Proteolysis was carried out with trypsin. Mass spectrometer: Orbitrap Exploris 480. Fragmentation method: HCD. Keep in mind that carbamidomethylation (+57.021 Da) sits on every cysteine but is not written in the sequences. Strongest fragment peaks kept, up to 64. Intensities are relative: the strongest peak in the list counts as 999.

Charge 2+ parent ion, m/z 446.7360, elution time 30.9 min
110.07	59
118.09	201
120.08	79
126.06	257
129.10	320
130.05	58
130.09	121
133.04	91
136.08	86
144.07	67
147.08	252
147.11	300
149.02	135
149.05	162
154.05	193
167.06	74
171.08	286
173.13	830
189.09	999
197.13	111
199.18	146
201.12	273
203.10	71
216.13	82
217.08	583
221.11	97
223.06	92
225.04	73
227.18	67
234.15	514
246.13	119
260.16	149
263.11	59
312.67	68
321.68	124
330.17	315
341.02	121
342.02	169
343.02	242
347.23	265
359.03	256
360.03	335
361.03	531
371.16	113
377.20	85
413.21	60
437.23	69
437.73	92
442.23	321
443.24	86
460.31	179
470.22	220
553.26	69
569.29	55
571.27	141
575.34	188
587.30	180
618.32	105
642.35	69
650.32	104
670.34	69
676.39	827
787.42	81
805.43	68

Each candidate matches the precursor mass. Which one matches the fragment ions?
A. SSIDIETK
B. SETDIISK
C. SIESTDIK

Chosen: B (SETDIISK). Tally of matched b and y ions: 3 for A, 8 for B and 4 for C.

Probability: 0.99
Marked peaks: y1-H2O+ (129.10); y1-NH3+ (130.09); y1+ (147.11); a2+ (189.09); y2-H2O+ (216.13); b2+ (217.08); y2+ (234.15); int. TDI (330.17); y3+ (347.23); prec-H2O++ (437.73); y4+ (460.31); y5+ (575.34); y6+ (676.39); y7-H2O+ (787.42); y7+ (805.43)